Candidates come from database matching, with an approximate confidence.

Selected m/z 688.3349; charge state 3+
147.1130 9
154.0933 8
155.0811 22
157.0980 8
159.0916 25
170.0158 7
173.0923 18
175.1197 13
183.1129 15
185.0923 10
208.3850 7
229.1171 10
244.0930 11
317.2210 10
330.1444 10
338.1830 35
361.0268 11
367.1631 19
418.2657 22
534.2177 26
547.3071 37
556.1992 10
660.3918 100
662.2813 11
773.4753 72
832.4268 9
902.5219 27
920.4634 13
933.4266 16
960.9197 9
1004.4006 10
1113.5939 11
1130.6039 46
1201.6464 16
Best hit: EAPSYADQAGGNELLETGIK
Confidence: good
Modified residues: none
Chemical formula: C88H139N23O34
Backbone bonds with an ion: 9 of 19
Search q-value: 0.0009
Protein match: ATP synthase subunit beta (atpD, Q9HT20)
Species: Pseudomonas aeruginosa
Measured neutral mass: 2061.983 Da
Identified fragments: 147.1130 y1, 157.0980 int(PS-28), 173.0923 a2, 185.0923 int(PS), 244.0930 int(DQ), 317.2210 y3, 367.1631 b4-18, 418.2657 y4, 534.2177 int(PSYAD), 547.3071 y5, 660.3918 y6, 662.2813 int(PSYADQ), 773.4753 y7, 902.5219 y8, 1130.6039 y11, 1201.6464 y12

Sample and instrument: The biological material was derived from Pseudomonas aeruginosa BWHPSA046. The sample: strain: PAO1; material: total cell lysate; extract: streptavidin enrichment of desthiobiotin-clicked proteins. The protease used was trypsin. Acquired on Q Exactive Plus. Multiply charged fragments may be listed at their singly charged m/z, since the data were charge-deconvoluted.